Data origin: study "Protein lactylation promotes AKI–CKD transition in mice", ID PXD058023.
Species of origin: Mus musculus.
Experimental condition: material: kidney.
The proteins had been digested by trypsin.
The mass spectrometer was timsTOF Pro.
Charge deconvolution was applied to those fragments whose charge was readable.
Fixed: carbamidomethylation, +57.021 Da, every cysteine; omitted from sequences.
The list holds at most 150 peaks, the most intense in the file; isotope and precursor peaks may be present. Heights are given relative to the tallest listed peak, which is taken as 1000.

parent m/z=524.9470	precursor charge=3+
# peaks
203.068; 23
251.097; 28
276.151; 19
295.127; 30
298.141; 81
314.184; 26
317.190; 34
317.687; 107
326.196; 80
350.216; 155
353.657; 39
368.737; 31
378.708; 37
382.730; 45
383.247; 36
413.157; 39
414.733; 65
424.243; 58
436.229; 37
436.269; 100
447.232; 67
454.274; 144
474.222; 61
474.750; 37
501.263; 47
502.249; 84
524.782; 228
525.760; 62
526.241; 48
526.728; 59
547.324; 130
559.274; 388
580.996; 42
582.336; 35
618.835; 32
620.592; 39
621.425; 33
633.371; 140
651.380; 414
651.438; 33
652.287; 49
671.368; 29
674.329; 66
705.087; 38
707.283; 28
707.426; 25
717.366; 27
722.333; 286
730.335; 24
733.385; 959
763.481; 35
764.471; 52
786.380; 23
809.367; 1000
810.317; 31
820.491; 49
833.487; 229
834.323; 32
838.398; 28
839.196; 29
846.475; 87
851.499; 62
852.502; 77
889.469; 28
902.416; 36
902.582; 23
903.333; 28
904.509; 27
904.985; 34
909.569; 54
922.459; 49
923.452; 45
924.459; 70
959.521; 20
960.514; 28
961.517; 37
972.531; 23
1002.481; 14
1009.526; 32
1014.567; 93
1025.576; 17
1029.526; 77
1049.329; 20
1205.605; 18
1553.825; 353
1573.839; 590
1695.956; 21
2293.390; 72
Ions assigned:
| m/z | ion |
|---|---|
| 276.15 | y2 +EK |
| 502.25 | y4 +PE |
| 559.27 | y5 +G |
| 722.33 | y6 +Y |
| 809.37 | y7 +S |
| 922.46 | y8 +L |
| 350.22 | b3 +HLV |
| 651.38 | b5 +SK[hydroxyisobutyryl] |
| 326.20 | b5^2+ |
| 764.47 | b6 +L |
| 382.73 | b6^2+ |
| 851.50 | b7 +S |
| 1014.57 | b8 +Y |
| 1205.61 | y10-H2O |
| 633.37 | b5-H2O |
| 317.19 | b5-H2O^2+ |
| 317.69 | b5-NH3^2+ |
| 833.49 | b7-H2O |
Match: HLVSK[hydroxyisobutyryl]LSYGPEEK
Confidence in the match: high, 90%
Mods: hydroxyisobutyrylation on K5 | Calculated monoisotopic mass: 1571.8195 Da | Cleavages seen: 7 of 12 | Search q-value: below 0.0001 | Source protein: Alpha-aminoadipic semialdehyde synthase, mitochondrial (Aass, Q99K67) | Location: 821-833 | Species: Mus musculus